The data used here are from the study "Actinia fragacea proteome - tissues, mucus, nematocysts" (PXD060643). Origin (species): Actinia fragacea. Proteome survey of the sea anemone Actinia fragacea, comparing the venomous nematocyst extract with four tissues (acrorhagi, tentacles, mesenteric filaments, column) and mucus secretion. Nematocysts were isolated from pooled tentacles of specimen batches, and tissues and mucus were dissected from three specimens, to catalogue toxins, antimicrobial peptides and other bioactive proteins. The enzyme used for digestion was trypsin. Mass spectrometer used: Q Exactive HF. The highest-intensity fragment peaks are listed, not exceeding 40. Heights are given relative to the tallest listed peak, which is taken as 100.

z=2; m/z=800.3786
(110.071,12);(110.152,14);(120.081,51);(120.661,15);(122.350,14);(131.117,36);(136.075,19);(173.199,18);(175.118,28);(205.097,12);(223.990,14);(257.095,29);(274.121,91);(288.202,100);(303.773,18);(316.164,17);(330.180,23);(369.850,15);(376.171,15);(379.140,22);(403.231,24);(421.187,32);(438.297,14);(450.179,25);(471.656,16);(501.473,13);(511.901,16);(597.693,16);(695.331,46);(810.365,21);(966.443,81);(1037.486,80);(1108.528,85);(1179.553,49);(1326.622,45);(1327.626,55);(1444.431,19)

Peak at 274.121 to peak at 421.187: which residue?
The difference is 147.066, which corresponds to phenylalanine (F), residue mass 147.068.

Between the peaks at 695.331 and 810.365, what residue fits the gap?
A gap of 115.034 fits aspartate (D), residue mass 115.027.

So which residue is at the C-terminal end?
R = arginine.

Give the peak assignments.
175.118 is y1, 288.202 is y2, 403.231 is y3, 695.331 is y5, 810.365 is y6, 966.443 is y8, 1037.486 is y9, 1108.528 is y10, 1179.553 is y11, 1326.622 is y12, 274.121 is b2, 421.187 is b3, 379.140 is internal C(cam)FA, 450.179 is internal C(cam)FAA, 120.081 is imm. F, 136.075 is imm. Y, 1327.626 is y12+i

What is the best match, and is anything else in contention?
LC(cam)FAAAGVDYEDLR
Estimated confidence: 0.99
Could also be: none